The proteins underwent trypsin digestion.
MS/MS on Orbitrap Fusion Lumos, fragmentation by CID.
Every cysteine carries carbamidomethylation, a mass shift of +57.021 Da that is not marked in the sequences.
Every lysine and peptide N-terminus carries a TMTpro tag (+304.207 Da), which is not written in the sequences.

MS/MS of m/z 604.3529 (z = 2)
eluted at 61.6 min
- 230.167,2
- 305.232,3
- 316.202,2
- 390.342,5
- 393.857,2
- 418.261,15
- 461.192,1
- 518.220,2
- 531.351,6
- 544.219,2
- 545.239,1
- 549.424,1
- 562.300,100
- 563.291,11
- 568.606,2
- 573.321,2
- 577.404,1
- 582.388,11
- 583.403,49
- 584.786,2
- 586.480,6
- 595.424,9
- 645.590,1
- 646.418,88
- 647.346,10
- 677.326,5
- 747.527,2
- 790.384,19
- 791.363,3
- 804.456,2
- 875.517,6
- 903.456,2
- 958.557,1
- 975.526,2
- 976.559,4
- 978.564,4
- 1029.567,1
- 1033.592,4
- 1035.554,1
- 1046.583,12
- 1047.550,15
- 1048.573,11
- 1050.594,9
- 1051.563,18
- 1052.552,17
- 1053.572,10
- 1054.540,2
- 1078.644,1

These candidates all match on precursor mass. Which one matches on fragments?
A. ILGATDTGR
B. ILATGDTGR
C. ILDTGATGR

Choice C, ILDTGATGR.

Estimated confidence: 0.99
Marked peaks: y6 at 562.300, b3 at 646.418, y7 at 677.326, y8 at 790.384, b5 at 804.456, b6 at 875.517, b7-H2O at 958.557, b7 at 976.559, b8 at 1033.592